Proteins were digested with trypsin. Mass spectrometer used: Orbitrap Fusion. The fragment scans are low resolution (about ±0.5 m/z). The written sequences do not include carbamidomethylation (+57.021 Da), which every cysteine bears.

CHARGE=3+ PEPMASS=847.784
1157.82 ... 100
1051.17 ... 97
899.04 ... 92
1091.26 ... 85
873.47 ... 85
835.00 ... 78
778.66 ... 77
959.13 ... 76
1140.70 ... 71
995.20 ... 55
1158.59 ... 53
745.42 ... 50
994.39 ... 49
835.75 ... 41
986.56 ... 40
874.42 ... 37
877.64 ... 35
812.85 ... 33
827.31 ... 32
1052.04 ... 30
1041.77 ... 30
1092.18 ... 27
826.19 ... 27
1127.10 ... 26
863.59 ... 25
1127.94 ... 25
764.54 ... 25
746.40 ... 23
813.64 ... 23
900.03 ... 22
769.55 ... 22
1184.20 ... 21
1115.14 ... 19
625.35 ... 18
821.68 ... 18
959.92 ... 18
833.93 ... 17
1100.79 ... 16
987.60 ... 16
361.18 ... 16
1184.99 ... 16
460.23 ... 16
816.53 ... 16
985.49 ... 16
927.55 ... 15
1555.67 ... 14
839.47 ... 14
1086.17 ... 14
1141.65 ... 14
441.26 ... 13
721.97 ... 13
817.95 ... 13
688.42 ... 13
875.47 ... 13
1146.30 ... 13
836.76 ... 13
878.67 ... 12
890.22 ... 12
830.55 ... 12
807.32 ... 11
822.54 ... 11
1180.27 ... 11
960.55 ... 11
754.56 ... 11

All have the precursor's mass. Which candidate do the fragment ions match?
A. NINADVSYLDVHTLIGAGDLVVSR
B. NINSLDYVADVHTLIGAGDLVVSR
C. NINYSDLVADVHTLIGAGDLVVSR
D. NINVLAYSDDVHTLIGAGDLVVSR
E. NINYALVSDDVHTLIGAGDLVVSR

Answer: D

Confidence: 0.99
Fragment matches:
m/z 1157.82: y(22)++
m/z 1051.17: y(20)++
m/z 899.04: b(17)++
m/z 1091.26: b(21)++
m/z 873.47: y(9)
m/z 835.00: b(15)++
m/z 778.66: b(14)++
m/z 959.13: y(18)++
m/z 1140.70: b(22)++
m/z 745.42: y(7)
m/z 994.39: y(19)++
m/z 986.56: y(10)
m/z 874.42: y(9) isotope
m/z 877.64: y(17)++
m/z 1041.77: b(20)++
m/z 863.59: b(16)++
m/z 746.40: y(7) isotope
m/z 769.55: b(14)-H2O++
m/z 1184.20: b(23)++
m/z 625.35: b(6)
m/z 833.93: y(16)++
m/z 1100.79: y(21)++
m/z 987.60: y(10) isotope
m/z 361.18: y(3)
m/z 460.23: y(4)
m/z 816.53: y(8)
m/z 927.55: b(18)++
m/z 1555.67: b(14)
m/z 441.26: b(4)
m/z 721.97: b(13)++
m/z 688.42: y(6)